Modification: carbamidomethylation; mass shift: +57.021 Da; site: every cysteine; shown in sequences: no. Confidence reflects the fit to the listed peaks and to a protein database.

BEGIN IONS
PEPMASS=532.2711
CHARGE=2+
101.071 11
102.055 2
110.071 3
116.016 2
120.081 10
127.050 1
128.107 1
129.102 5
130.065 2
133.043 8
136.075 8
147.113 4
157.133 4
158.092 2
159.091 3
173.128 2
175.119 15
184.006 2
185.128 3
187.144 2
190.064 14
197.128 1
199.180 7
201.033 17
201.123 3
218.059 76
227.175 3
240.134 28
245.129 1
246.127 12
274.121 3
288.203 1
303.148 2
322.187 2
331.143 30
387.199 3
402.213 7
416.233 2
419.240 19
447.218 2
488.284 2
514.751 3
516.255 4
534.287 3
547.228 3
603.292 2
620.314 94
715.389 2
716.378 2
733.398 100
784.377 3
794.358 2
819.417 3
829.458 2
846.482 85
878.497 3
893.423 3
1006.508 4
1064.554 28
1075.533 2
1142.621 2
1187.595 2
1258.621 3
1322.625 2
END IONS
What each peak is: imm(F) = 120.081, imm(C(cam)) = 133.043, y1-NH3 = 158.092, LS-CO internal = 173.128, y1 = 175.119, a2 = 190.064, LL-CO internal = 199.180, LS internal = 201.123, b2 = 218.059, LL internal = 227.175, PF internal = 245.129, CL-CO internal = 246.127, CL internal = 274.121, a3 = 303.148, y2 = 322.187, b3 = 331.143, y3-NH3 = 402.213, y3 = 419.240, y4-NH3 = 516.255, y5-NH3 = 603.292, y5 = 620.314, y6-H2O = 715.389, y6-NH3 = 716.378, y6 = 733.398, y7-NH3 = 829.458, y7 = 846.482, y8 = 1006.508
Candidate: GCLLSNPFR
Conf.: 99%
PTMs: only the fixed ones
Molecular formula: C46H74N14O13S
Theoretical neutral mass: 1062.5280 Da
Error: -0.4 ppm
Intensity explained: 75%
Cleavages seen: 7 of 8
Order not fixed by the main ion series: S5-N6

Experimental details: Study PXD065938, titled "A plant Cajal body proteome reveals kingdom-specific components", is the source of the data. Material from Nicotiana benthamiana was analysed. Recorded for this sample: material: leaf nuclear fractions and isolated Cajal bodies; extract: fluorescence-activated sorted nuclei and particles, crosslink reversed; method: label-free, Orbitrap Exploris 480, top20 HCD; pooled peak list. Enzyme used for proteolysis: trypsin. Multiply charged fragments may be listed at their singly charged m/z, since the data were charge-deconvoluted.